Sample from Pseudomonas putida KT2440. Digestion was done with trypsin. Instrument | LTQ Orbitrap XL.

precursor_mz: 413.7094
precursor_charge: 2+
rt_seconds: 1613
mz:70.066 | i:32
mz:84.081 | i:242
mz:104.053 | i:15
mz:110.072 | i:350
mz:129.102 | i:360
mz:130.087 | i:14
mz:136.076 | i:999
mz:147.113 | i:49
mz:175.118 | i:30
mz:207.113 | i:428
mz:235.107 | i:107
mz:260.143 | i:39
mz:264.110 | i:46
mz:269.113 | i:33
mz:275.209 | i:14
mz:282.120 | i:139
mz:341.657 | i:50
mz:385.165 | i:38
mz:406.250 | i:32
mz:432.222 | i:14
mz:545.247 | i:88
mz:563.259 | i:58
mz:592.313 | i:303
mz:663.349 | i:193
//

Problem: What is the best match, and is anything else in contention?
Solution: YAGEMKK, secure, 99%

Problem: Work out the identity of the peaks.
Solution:
m/z 84.08: K-NH3 immonium
m/z 104.05: M immonium
m/z 129.10: y1-H2O+
m/z 130.09: y1-NH3+
m/z 136.08: Y immonium
m/z 147.11: y1+
m/z 207.11: a2+
m/z 235.11: b2+
m/z 260.14: internal MK
m/z 275.21: y2+
m/z 406.25: y3+
m/z 592.31: y5+
m/z 663.35: y6+

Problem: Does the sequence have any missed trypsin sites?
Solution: Missed cleavages: 1; C-terminal to K6.

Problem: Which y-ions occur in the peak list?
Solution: y1, y2, y3, y5 and y6.

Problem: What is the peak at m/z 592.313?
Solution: m/z 592.313 is due to y5+, that is, the last 5 residues (GEMKK), charge 1+.

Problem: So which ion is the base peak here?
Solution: Assignment for m/z 136.076: Y immonium, i.e. the immonium ion of tyrosine.